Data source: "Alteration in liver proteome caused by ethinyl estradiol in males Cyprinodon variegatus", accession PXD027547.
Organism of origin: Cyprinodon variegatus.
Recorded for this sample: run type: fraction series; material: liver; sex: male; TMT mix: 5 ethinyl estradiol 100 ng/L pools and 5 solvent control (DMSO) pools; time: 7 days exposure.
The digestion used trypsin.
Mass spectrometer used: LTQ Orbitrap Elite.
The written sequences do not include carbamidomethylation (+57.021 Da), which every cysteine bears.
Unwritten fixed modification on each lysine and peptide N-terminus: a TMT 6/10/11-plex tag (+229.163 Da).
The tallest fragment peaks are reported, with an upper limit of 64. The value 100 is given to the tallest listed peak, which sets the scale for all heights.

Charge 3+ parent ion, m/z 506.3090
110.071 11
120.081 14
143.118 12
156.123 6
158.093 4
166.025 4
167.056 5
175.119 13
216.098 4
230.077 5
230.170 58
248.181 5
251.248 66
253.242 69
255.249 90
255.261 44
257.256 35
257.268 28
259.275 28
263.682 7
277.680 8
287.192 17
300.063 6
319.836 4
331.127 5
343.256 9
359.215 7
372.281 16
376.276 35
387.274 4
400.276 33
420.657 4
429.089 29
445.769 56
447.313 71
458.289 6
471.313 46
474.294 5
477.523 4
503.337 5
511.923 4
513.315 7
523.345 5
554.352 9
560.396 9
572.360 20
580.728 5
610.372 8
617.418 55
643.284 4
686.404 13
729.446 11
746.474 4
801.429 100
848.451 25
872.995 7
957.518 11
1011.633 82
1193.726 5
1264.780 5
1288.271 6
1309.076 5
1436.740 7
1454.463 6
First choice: GIATNDVGIAK (prob. 0.99)
Monoisotopic mass: 1515.9026 Da; Precursor error: +1.7 ppm; Backbone bonds with an ion: 10 of 10; Neutral mass: 1515.905 Da
Peak assignments:
110.071 11 unknown
120.081 14 unknown
143.118 12 unknown
156.123 6 unknown
158.093 4 unknown
166.025 4 unknown
167.056 5 unknown
175.119 13 unknown
216.098 4 unknown
230.077 5 unknown
230.170 58 whole tag
248.181 5 unknown
251.248 66 unknown
253.242 69 unknown
255.249 90 unknown
255.261 44 unknown
257.256 35 unknown
257.268 28 unknown
259.275 28 unknown
263.682 7 unknown
277.680 8 unknown
287.192 17 b1
300.063 6 unknown
319.836 4 unknown
331.127 5 TND internal
343.256 9 unknown
359.215 7 unknown
372.281 16 a2
376.276 35 y1
387.274 4 unknown
400.276 33 b2
420.657 4 unknown
429.089 29 unknown
445.769 56 unknown
447.313 71 y2
458.289 6 unknown
471.313 46 b3
474.294 5 unknown
477.523 4 unknown
503.337 5 unknown
511.923 4 unknown
513.315 7 unknown
523.345 5 unknown
554.352 9 b4-H2O
560.396 9 y3
572.360 20 b4
580.728 5 unknown
610.372 8 unknown
617.418 55 y4
643.284 4 unknown
686.404 13 b5
729.446 11 unknown
746.474 4 unknown
801.429 100 b6
848.451 25 unknown
872.995 7 unknown
957.518 11 b8
1011.633 82 unknown
1193.726 5 unknown
1264.780 5 unknown
1288.271 6 unknown
1309.076 5 unknown
1436.740 7 unknown
1454.463 6 unknown